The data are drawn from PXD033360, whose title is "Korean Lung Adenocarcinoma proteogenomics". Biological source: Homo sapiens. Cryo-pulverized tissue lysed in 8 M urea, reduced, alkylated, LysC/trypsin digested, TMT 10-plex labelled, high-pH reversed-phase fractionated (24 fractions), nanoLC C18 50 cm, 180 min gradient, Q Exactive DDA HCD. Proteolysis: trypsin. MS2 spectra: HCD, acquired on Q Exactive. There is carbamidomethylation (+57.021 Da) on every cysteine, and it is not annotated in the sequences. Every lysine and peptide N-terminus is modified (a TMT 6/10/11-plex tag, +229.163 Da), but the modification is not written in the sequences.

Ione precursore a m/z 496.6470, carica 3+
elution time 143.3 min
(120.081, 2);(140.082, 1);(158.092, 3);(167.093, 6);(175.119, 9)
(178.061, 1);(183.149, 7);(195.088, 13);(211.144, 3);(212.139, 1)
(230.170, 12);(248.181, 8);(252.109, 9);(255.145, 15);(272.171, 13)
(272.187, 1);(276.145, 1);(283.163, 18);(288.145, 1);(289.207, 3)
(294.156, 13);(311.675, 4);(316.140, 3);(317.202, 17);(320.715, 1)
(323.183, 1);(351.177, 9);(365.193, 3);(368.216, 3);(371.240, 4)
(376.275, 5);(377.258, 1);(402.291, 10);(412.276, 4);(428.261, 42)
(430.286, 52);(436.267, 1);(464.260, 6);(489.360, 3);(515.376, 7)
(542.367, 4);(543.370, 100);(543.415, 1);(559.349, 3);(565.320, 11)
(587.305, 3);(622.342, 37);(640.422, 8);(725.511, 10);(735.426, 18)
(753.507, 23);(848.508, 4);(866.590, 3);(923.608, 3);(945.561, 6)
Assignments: y1-NH3 158.092, internal GH-CO 167.093, y1 175.119, internal LP-CO 183.149, internal GH 195.088, internal LP 211.144, tag ion 230.170, internal GHG 252.109, y2-NH3 255.145, y2 272.171, y5^2+ 283.163, a1 289.207, internal HGV 294.156, y6^2+ 311.675, b1 317.202, internal GHGV 351.177, internal LGHG 365.193, y7^2+ 368.216, y3 371.240, a2 402.291, b2-H2O 412.276, y4 428.261, b2 430.286, a3 515.376, b3 543.370, b9^2+ 559.349, y5 565.320, y6 622.342, b4 640.422, a5 725.511, y7 735.426, b5 753.507, y8 848.508, b6 866.590, b7 923.608, y9 945.561
Peptide: SILPLLGHGVPR [99%]
Elemental formula: C66[13C]4H119N18[15N]O16; Monoisotopic mass: 1486.9187 Da; Precursor mass error: +0.3 ppm; Bonds covered: 11 of 11; Source protein: WW domain-binding protein 11 (WBP11, Q9Y2W2); Protein positions: 181-192; Taxon: Homo sapiens; Observed mass: 1486.919 Da; Order taken from the database: none